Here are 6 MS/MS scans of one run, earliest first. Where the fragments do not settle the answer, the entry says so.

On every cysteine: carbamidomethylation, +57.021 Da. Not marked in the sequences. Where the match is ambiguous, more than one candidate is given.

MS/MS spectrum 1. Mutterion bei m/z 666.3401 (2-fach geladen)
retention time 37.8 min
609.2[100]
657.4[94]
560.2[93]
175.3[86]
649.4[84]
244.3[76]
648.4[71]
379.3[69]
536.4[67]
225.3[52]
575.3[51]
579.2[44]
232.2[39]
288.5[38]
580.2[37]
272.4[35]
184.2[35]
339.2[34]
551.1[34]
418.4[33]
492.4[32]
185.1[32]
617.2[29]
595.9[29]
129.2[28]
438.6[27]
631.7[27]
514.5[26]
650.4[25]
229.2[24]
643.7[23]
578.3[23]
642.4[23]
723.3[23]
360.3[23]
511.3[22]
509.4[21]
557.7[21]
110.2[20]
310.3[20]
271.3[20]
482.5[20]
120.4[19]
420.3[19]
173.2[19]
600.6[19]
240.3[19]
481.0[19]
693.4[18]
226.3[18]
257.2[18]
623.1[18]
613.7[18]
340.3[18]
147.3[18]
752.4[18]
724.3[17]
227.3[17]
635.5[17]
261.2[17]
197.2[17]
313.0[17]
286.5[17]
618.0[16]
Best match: SHN(deam)VAVYSIQGR
ID confidence: 45%
Other contenders: SHNVAVYSIQ(deam)GR (prob. 5%)
Same sequence; the site is what is uncertain.
Neutral mass: 1330.666 Da
Annotation (first sequence): 110.2 = immonium H, 175.3 = y1, 197.2 = a2, 225.3 = b2, 232.2 = y2, 360.3 = y3, 492.4 = b5-H2O, 560.2 = y5, 609.2 = b6, 623.1 = y11++, 657.4 = p-H2O++, 723.3 = y6

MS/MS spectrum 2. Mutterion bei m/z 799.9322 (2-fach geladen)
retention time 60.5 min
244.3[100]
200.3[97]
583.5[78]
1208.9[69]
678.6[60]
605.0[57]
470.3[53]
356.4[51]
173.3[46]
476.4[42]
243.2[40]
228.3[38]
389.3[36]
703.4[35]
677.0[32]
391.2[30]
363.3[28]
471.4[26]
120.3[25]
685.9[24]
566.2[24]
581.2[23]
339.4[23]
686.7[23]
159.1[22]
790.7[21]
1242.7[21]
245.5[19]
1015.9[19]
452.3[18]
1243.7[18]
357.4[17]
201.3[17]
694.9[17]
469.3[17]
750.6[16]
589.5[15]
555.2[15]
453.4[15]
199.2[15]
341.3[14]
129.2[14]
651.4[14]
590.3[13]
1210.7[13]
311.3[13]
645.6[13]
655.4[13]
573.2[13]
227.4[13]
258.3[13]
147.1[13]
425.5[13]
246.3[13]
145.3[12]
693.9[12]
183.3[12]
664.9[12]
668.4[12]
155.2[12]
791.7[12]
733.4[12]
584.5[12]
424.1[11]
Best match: NIQNILAQNLSGGQK selected as M+1
ID confidence: 80%
Other contenders: NIQNILAQ(deam)NLSGGQK (prob. 5%)
Neutral mass: 1597.850 Da (M+1 peak)
Annotation (first sequence): 129.2 = y1-H2O, 147.1 = y1, 200.3 = a2, 228.3 = b2, 258.3 = y2-NH3, 339.4 = b3-NH3, 356.4 = b3, 357.4 = b3 isotope, 389.3 = y4, 452.3 = b4-H2O, 470.3 = b4, 476.4 = y5, 583.5 = b5, 584.5 = b5 isotope, 589.5 = y6, 668.4 = a6, 678.6 = b6-H2O, 703.4 = y7, 750.6 = b7-NH3, 790.7 = p-H2O++, 1242.7 = y12, 1243.7 = y12 isotope

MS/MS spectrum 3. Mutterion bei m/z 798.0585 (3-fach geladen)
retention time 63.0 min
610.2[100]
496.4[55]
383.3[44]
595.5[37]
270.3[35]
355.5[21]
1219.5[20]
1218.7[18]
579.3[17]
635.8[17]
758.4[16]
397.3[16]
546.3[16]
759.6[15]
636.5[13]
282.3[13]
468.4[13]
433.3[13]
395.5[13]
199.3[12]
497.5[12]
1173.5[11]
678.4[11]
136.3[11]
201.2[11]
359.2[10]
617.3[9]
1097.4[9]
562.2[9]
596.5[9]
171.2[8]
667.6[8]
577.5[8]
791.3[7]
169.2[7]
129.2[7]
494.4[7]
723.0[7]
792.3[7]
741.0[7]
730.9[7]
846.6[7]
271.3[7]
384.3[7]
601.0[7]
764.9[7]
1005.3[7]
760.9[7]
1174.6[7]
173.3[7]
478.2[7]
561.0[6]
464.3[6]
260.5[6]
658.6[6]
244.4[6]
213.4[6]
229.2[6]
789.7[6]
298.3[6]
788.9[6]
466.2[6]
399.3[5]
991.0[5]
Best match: TPALIVYGDQDPMGSSSFQHLK selected as M+1
ID confidence: 85%
Neutral mass: 2391.154 Da (M+1 peak)
Annotation: 129.2 = y1-H2O, 136.3 = immonium Y, 171.2 = a2, 199.3 = b2 or y3++, 270.3 = b3, 383.3 = b4, 384.3 = b4 isotope, 397.3 = y3, 468.4 = a5, 496.4 = b5, 497.5 = b5 isotope, 577.5 = b6-H2O, 595.5 = b6, 596.5 = b6 isotope, 601.0 = y11-H2O++, 610.2 = y11++, 635.8 = b12++, 667.6 = y12++, 758.4 = b7, 788.9 = y14++, 846.6 = y7, 1005.3 = y18++, 1097.4 = y20++, 1173.5 = b11, 1174.6 = b11 isotope, 1218.7 = y11

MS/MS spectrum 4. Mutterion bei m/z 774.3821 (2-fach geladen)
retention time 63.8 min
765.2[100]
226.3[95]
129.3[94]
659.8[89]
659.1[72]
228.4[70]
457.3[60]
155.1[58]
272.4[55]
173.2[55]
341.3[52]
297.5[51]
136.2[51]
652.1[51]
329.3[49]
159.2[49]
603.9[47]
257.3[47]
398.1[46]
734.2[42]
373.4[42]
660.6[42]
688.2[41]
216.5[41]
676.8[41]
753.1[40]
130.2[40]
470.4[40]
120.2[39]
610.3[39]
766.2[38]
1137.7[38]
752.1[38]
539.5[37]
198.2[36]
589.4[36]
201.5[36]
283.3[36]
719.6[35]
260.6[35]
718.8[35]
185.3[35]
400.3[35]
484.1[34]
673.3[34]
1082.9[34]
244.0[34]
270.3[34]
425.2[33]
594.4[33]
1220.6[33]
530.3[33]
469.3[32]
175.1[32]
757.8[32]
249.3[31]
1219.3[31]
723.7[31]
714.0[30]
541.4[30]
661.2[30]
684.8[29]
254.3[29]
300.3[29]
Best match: LVQQ(deam)MLDDFGPQR
ID confidence: 55%
Other contenders: LVQQMLDDFGPQR selected as M+1 (prob. 25%); LVQ(deam)QMLDDFGPQR (prob. 5%)
Neutral mass: 1546.750 Da
Annotation (first sequence): 120.2 = immonium F, 175.1 = y1, 185.3 = a2, 341.3 = b3, 400.3 = y3, 457.3 = y4, 470.4 = b4, 719.6 = y6, 765.2 = p-H2O++

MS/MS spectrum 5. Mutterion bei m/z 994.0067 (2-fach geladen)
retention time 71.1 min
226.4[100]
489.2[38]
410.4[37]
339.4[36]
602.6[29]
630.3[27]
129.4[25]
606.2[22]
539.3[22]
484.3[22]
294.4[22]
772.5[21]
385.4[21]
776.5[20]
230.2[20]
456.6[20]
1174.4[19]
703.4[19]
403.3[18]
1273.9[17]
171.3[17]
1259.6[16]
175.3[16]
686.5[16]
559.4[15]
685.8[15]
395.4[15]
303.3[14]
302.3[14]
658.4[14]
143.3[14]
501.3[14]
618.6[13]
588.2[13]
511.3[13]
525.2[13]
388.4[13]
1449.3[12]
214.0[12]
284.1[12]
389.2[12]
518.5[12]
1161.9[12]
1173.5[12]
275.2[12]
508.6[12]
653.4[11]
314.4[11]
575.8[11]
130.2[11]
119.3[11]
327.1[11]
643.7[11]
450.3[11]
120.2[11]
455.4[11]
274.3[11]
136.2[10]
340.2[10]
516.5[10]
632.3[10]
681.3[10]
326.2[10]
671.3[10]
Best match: PQLAEFQADSQGLLWQR
ID confidence: 99%
Neutral mass: 1985.999 Da
Annotation: 175.3 = y1, 226.4 = b2, 303.3 = y2, 339.4 = b3, 410.4 = b4, 489.2 = y3, 511.3 = a5, 539.3 = b5, 602.6 = y4, 658.4 = a6, 686.5 = b6, 772.5 = y6

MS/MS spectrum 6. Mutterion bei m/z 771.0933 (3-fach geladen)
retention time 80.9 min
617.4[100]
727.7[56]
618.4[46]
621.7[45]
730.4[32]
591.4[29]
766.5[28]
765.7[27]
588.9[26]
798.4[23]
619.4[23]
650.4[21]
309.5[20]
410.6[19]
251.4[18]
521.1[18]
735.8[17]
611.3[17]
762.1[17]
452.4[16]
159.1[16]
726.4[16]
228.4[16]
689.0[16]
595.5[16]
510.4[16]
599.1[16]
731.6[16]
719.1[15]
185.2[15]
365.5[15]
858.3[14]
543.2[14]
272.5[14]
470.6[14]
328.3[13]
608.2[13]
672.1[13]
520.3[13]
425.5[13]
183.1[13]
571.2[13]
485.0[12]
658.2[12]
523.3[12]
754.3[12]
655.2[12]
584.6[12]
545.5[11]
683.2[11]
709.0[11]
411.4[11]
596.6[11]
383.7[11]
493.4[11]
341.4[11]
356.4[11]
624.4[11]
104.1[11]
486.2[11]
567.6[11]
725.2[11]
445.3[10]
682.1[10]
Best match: unassigned
Neutral mass: 2310.258 Da

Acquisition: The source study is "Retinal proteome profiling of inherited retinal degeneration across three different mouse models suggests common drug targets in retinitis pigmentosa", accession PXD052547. Origin (species): Mus musculus. Recorded for this sample: material: retina; genotype: RhoP23H/WT heterozygous; health: retinitis pigmentosa model (autosomal dominant). For digestion, trypsin was used. The instrument was Orbitrap Fusion Lumos, and the fragmentation method was HCD. Expect fragment mass errors of up to 0.5 m/z.